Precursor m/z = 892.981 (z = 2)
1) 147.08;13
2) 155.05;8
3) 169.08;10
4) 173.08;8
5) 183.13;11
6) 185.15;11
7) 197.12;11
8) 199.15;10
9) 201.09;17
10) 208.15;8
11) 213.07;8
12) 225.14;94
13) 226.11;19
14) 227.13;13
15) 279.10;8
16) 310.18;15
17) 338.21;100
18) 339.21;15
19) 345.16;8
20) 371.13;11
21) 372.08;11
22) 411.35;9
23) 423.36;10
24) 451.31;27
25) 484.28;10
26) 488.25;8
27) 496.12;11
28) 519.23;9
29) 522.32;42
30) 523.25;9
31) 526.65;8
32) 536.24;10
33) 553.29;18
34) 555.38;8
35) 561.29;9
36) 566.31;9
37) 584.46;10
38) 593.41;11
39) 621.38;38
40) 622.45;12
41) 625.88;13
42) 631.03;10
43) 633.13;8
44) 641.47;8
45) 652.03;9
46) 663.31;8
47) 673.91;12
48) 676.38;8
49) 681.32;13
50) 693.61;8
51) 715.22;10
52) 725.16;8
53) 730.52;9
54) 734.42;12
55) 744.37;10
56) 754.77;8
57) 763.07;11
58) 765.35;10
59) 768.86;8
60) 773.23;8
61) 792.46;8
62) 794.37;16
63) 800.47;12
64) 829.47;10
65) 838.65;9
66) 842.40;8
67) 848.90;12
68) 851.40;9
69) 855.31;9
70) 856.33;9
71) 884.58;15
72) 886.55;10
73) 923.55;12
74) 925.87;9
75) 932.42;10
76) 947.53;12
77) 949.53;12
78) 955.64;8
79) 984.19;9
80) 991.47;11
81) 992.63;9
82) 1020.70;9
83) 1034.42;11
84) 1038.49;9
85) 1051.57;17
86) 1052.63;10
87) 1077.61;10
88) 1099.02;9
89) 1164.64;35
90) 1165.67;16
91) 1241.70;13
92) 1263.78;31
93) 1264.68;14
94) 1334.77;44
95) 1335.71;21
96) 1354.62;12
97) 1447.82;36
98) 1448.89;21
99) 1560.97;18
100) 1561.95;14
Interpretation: SHLIAVLQEIQNEYK
Probability: 0.99
Competing matches: none in contention
Modified residues: none | Molecular formula: C80H129N21O25 | Share of listed intensity explained: 53% | Cleavages seen: 11 of 14 | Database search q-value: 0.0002 | Protein: NADH dehydrogenase (Ubiquinone) 24 kDa subunit (Ccel_2305, B8I4Y8) | Protein's organism: Ruminiclostridium cellulolyticum
Interpreted peaks:
- 147.08: y1
- 197.12: a2
- 208.15: b2-NH3
- 225.14: b2
- 310.18: y2 or a3
- 338.21: b3
- 423.36: a4
- 451.31: b4
- 522.32: b5
- 523.25: b5 isotope
- 536.24: y4-NH3
- 553.29: y4
- 593.41: a6
- 621.38: b6
- 622.45: b6 isotope
- 663.31: y5-H2O
- 681.32: y5
- 734.42: b7
- 794.37: y6
- 923.55: y7
- 1051.57: y8
- 1052.63: y8 isotope
- 1164.64: y9
- 1165.67: y9 isotope
- 1263.78: y10
- 1264.68: y10 isotope
- 1334.77: y11
- 1335.71: y11 isotope
- 1447.82: y12
- 1448.89: y12 isotope
- 1560.97: y13
- 1561.95: y13 isotope

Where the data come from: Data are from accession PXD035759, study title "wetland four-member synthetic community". Recorded for this sample: organism: Ruminiclostridium cellulolyticum + Desulfovibrio vulgaris + Methanospirillum hungatei + Methanosaeta concilii; strain: H10 + Hildenborough + JF-1 + GP6; material: cells (quad-culture cell pellet); medium: modified VM medium with 10 g/L cellulose. Digestion enzyme: trypsin. Instrument = LTQ Orbitrap Elite; fragmentation = HCD. Fragments were measured at unit resolution, so match them within 0.5 m/z.